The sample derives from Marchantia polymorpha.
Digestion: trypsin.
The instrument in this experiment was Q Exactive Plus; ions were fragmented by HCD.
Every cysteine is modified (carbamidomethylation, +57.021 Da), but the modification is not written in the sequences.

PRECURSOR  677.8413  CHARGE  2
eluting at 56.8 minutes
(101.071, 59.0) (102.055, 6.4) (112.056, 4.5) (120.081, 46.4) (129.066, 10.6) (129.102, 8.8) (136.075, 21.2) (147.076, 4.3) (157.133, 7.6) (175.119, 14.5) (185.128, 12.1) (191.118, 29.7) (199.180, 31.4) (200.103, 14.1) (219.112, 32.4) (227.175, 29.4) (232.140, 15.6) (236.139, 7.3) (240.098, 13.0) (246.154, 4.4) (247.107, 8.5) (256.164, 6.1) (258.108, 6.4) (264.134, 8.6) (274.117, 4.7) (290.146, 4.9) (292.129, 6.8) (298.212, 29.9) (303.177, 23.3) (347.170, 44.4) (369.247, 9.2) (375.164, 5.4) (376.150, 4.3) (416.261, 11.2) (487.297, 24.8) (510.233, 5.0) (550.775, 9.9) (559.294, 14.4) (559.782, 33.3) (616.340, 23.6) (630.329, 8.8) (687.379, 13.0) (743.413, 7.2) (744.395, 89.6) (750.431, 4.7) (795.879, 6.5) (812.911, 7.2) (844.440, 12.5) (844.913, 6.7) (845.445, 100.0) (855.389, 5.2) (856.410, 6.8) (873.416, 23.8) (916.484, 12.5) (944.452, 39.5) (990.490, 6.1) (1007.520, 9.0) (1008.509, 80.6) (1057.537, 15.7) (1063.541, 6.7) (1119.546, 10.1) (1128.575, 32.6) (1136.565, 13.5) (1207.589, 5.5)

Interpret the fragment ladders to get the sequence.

Taking the precursor at m/z 677.8413 with its charge of 2+, we get a neutral mass of 1353.668 Da.

y ions read from the C-terminal end; the starting point is water plus a proton (19.018):
y1 175.119: +156.101 = R
y2 232.140: +57.021 = G
y3 303.177: +71.037 = A
y4 416.261: +113.084 = L/I
y5 487.297: +71.036 = A
y6 616.340: +129.043 = a mass that would fit E
y7 687.379: +71.039 = A
y8 744.395: +57.016 = G
y9 845.445: +101.050 = T
y10 1008.509: +163.064 = Y
y11 1136.565: +128.056 = Q
Beyond the last y ion, up to the whole peptide (MH+): 218.11 = a gap that fits A + F (order open)

The b ladder begins at 1.007 (a proton) and is read from the N-terminus:
b2 219.112: +218.105 = a gap that fits A + F (order open)
b3 347.170: +128.058 = Q
b4 510.233: +163.063 = Y

Reading, N- to C-terminus: [gap 218.105]QYTGA[gap 129.043]ALAGR (unresolved stretches are given as masses). L = Leu or Ile.

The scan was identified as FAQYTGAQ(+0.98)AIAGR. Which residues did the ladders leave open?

FA weighs 218.106, for the gap of 218.105.
Q(+0.98) weighs 129.043, for the gap of 129.043.
Total: 1353.668 Da calculated, 1353.668 Da from the precursor.

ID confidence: very high
Fragment annotation: imm(Q) (101.071), imm(F) (120.081), GA internal (129.066), imm(Y) (136.075), AI-CO internal (157.133), y1 (175.119), AI internal (185.128), a2 (191.118), AQ internal (200.103), b2 (219.112), y2 (232.140), AIA internal (256.164), GAQ(+0.98) internal (258.108), QY-CO internal (264.134), QY internal (292.129), y3 (303.177), b3 (347.170), y4 (416.261), y5 (487.297), b4 (510.233), y11-H2O^2+ (559.782), y6 (616.340), y7 (687.379), y8 (744.395), y9 (845.445), y10-H2O (990.490), y10 (1008.509), y11-NH3 (1119.546), y11 (1136.565)